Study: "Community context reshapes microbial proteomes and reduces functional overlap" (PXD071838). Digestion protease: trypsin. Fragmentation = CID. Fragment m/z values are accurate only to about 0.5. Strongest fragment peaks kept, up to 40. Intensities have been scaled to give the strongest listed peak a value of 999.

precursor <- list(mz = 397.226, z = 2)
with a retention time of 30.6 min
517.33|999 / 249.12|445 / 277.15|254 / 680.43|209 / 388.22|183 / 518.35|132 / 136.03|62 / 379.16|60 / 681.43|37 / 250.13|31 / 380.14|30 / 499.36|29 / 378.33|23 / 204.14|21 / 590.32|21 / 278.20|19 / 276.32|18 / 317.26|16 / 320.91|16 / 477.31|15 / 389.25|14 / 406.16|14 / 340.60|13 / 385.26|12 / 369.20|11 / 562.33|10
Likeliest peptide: LYEALGK (prob. 99%)
Mods: none | Monoisotopic mass: 792.4382 Da | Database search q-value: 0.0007 | Precursor neutral mass: 792.437 Da
Peaks accounted for: 136.03 Y immonium | 204.14 y2 | 249.12 a2 | 277.15 b2 | 317.26 y3 | 378.33 a3 | 388.22 y4 or b3-H2O | 406.16 b3 | 499.36 y5-H2O | 517.33 y5 | 518.35 y5 13C | 590.32 b5 | 680.43 y6 | 681.43 y6 13C